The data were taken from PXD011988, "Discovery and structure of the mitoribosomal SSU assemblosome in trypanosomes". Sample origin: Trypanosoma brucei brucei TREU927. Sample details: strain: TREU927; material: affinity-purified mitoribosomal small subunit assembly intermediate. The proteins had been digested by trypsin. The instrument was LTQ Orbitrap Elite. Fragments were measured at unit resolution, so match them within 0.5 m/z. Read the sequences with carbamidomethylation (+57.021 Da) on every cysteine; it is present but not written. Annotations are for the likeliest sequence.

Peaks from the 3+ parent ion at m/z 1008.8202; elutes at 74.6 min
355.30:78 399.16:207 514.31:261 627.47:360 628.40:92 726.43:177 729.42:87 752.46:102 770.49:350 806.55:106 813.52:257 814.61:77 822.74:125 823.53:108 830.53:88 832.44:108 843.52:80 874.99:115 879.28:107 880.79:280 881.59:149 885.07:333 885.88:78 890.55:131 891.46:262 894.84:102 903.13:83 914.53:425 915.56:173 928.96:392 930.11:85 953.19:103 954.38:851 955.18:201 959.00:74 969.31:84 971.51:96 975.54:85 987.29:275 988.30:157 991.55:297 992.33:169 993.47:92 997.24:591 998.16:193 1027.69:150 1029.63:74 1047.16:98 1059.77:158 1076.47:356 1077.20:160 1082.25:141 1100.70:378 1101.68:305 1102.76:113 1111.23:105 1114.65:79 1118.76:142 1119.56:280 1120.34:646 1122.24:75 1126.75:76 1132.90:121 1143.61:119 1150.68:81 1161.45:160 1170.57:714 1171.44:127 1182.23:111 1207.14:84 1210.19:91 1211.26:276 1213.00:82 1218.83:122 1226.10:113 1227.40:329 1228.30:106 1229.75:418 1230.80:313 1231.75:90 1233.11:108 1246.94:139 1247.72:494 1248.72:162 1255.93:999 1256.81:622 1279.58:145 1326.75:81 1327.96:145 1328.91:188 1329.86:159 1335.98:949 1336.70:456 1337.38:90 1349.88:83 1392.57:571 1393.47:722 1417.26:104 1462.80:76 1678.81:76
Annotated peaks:
399.16,y3
514.31,y4
627.47,y5
726.43,y6
813.52,y7
914.53,y8
1027.69,y9
1229.75,y11
1328.91,y12
729.42,y13²⁺
880.79,y16²⁺
954.38,y17²⁺
1076.47,y19²⁺
1119.56,y20²⁺
1227.40,y22²⁺
1255.93,y23²⁺
1335.98,y24²⁺
1392.57,y25²⁺
355.30,b3
1118.76,b10
770.49,b7-NH3
1100.70,b10-H2O
1462.80,b13-H2O
1678.81,b15-H2O
1047.16,b19-H2O²⁺
628.40,y5+i
814.61,y7+i
915.56,y8+i
1101.68,b10-H2O+i
1230.80,y11+i
1329.86,y12+i
Top candidate: QLLCGNTSMIFTNSEVSDITSVLDSHR (0.99)
Explained intensity: 43%; Cleavages seen: 18 of 26; Organism: Trypanosoma brucei; Neutral mass: 3023.439 Da